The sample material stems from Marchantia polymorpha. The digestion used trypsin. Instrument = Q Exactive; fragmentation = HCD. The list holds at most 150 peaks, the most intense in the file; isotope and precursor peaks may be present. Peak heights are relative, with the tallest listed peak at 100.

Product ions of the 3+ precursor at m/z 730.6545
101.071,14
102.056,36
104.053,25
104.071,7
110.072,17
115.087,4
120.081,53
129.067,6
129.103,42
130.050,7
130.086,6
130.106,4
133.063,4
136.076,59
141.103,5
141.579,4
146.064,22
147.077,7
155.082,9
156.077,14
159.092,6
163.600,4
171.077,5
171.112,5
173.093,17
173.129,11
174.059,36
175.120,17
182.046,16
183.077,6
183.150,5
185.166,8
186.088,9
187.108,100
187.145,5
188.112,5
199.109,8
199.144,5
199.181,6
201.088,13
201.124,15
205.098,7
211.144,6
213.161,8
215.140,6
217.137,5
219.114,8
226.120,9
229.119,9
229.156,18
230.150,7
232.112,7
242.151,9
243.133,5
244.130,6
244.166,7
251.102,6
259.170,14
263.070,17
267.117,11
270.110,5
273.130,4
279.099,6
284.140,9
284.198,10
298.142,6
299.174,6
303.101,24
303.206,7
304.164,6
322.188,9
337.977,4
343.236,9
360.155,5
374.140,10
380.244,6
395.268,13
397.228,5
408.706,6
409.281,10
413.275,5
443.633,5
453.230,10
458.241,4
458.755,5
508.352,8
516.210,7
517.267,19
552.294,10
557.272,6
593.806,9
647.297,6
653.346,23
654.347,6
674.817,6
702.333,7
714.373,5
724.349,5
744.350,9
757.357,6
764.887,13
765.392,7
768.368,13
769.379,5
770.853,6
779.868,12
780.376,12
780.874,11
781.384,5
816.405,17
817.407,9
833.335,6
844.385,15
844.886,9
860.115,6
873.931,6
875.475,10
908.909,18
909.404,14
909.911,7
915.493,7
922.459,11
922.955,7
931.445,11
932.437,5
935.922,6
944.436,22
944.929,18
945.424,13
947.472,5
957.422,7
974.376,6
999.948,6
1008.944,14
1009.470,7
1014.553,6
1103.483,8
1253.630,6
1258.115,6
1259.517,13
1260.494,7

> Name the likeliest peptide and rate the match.
[Acetyl]-MEAEEARDLGDYDTVMFR
Est. probability: 99%
Other candidates: none found

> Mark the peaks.
102.056 immonium E, 104.053 immonium M, 120.081 immonium F, 136.076 immonium Y, 146.064 a_1, 174.059 b_1, 175.120 y_1, 303.101 b_2, 322.188 y_2, 374.140 b_3, 453.230 y_3, 552.294 y_4, 653.346 y_5, 654.347 y_5 M+1, 744.350 y_12 2+, 768.368 y_6, 770.853 y_13-H2O 2+, 779.868 y_13 2+, 780.376 y_13 2+ M+1, 780.874 y_13 2+ M+2, 844.385 y_14 2+, 844.886 y_14 2+ M+1, 908.909 y_15 2+, 909.404 y_15 2+ M+1, 909.911 y_15 2+ M+2, 931.445 y_7, 935.922 y_16-NH3 2+, 944.436 y_16 2+, 974.376 b_8, 999.948 y_17-H2O 2+, 1008.944 y_17 2+, 1103.483 y_9, 1259.517 b_11

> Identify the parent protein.
NADH dehydrogenase [ubiquinone] 1 alpha subcomplex subunit 11 (AXG93_3036s1190, A0A176W9C0), residues 26 to 43 (other genes whose proteins hold it: 1).